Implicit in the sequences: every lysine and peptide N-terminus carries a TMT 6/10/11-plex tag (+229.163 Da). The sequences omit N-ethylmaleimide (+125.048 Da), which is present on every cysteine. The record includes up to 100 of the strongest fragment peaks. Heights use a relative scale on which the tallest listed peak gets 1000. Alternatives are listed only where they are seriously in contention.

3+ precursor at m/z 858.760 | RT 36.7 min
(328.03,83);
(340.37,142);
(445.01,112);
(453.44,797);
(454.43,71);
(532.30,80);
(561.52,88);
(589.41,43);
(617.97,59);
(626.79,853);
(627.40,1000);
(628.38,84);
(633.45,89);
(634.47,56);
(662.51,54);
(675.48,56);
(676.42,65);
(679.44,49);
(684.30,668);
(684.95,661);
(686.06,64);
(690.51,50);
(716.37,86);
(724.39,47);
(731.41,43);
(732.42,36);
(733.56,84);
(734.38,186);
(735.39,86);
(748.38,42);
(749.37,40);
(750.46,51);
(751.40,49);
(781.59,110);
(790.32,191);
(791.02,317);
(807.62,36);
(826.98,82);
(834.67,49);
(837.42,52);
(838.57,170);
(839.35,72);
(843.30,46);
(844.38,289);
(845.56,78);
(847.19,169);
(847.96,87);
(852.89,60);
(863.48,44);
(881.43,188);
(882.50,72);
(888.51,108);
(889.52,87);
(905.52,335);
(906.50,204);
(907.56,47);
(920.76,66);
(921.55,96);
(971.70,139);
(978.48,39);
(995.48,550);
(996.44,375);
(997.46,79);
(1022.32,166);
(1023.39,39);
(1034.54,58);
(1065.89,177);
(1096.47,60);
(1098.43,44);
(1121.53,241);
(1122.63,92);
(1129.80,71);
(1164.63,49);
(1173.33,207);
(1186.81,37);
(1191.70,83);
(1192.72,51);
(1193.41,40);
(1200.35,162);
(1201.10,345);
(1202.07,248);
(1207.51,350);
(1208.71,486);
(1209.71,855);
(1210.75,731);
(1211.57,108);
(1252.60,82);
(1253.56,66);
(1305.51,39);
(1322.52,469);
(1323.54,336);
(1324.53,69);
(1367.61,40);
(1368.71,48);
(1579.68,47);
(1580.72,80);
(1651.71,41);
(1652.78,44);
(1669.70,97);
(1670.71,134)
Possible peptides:
* SQSTTFNPDDMSEPEFKR | confident
Modifications: only the fixed ones
Molecular formula: C105[13C]8H174N26[15N]2O38S
Intensity explained: 50%
Bonds covered: 12 of 17
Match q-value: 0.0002
Source protein: Liprin-beta-1 (Ppfibp1, Q8C8U0)
Residues: 558-575
Neutral mass: 2573.258 Da
Peak assignments: 340.37 is y3++, 453.44 is y5++, 561.52 is y7++, 626.79 is y8++, 633.45 is b4, 679.44 is y3, 684.30 is y9++, 716.37 is b5-H2O, 734.38 is b5, 735.39 is b5 isotope, 781.59 is y11-H2O++, 790.32 is y11++, 838.57 is y12-H2O++, 847.19 is y12++, 863.48 is b6-H2O, 881.43 is b6, 882.50 is b6 isotope, 888.51 is y5-NH3, 905.52 is y5, 906.50 is y5 isotope, 971.70 is y14++, 978.48 is b7-NH3, 995.48 is b7, 996.44 is b7 isotope, 1022.32 is y15++ or b16++, 1034.54 is y6, 1065.89 is y16++, 1121.53 is y7, 1122.63 is y7 isotope, 1191.70 is b17-H2O++, 1200.35 is b17++, 1207.51 is b9, 1252.60 is y8, 1253.56 is y8 isotope, 1305.51 is b10-NH3, 1322.52 is b10, 1323.54 is b10 isotope, 1367.61 is y9, 1579.68 is y11, 1651.71 is b13-H2O, 1652.78 is b13-H2O isotope, 1669.70 is b13

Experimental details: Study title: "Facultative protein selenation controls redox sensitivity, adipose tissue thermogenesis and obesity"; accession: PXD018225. Organism of origin: Mus musculus. Cleavage enzyme: trypsin. MS2 spectra: CID, acquired on LTQ Orbitrap Velos. Fragment m/z values are accurate only to about 0.5.